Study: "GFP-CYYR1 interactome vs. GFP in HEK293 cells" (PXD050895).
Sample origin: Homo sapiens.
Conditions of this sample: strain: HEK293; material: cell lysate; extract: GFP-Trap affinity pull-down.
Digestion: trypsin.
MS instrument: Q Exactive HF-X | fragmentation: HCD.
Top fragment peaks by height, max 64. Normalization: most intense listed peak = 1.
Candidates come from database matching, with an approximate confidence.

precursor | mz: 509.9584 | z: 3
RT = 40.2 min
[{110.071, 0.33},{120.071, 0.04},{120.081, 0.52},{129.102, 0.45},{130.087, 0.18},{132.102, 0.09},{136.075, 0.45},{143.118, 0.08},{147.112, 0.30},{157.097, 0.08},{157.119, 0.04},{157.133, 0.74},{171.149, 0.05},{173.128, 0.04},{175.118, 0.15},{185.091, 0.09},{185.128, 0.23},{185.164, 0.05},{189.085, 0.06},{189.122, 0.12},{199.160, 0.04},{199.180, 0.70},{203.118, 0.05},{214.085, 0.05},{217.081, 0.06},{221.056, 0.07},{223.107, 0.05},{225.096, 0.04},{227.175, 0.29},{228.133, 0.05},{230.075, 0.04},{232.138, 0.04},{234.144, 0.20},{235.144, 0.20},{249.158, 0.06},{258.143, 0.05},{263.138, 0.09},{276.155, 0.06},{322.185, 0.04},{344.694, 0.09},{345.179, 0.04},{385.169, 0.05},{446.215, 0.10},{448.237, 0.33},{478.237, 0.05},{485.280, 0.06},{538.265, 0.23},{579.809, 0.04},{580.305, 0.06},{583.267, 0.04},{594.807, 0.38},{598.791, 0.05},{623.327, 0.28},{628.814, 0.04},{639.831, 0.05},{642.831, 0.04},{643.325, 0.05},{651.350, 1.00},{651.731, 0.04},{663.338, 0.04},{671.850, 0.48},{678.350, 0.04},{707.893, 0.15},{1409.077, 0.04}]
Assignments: 175.118: y1 | 199.180: a2 | 227.175: b2 | 344.694: y5 2+ | 538.265: y9 2+ | 594.807: y10 2+ | 642.831: y11-NH3 2+ | 651.350: y11 2+ | 707.893: y12 2+
Shortlist: {"LLLLTNGDRQTQR": "secure, 99%"}
Monoisotopic mass: 1526.8529 Da
Error: +0.3 ppm
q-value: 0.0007
Neutral mass: 1526.853 Da
Order taken from the database: T5-D8, R9-Q12